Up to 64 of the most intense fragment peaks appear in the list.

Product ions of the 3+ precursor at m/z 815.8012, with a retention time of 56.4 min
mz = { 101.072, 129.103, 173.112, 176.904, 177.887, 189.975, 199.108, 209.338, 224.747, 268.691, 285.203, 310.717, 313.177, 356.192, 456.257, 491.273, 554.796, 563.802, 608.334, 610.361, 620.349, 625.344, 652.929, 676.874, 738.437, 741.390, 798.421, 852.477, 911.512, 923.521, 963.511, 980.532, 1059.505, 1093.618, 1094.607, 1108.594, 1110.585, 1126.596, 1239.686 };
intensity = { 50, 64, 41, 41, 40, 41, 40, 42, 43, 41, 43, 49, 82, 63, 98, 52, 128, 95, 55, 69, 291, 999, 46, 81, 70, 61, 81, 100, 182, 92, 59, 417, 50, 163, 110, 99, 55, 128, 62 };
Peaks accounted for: 625.344 y5, 313.177 y5^2+, 738.437 y6 +L, 852.477 y7 +N, 923.521 y8 +A, 980.532 y9 +G, 1093.618 y10 +L, 199.108 b2 +TP, 610.361 b6, 741.390 b7 +M, 798.421 b8 +G, 911.512 b9 +L, 1126.596 b11 +SQ, 1239.686 b12 +L, 963.511 y9-17, 1108.594 b11-18, 101.072 imm. Q
Proposed peptide: TPLNAIMGLSQLLLGANLPPQQR (confidence 0.98)
PTMs: none
Elemental formula: C108H185N31O31S
Calculated monoisotopic mass: 2444.3573 Da
Matched intensity: 64%
Cleavages seen: 13 of 22
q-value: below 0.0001
Protein match: Sensory/regulatory protein RpfC (C3Y92_03195, A0A4P6HYA0)
Measured neutral mass: 2444.382 Da
Order taken from the database: T1-P2, L3-I6, S10-Q11, P19-R23

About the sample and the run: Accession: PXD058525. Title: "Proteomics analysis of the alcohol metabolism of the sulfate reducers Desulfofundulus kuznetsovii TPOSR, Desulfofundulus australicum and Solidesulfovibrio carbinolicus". Experimental condition: material: cells; genotype: wild type; treatment: electron donor: methanol; dose: 20 mM; medium: sulfate basal medium with cobalt and vitamin B12; time: mid-exponential phase. Enzyme: trypsin. Fragment spectra were generated by HCD and measured on Orbitrap Exploris 480.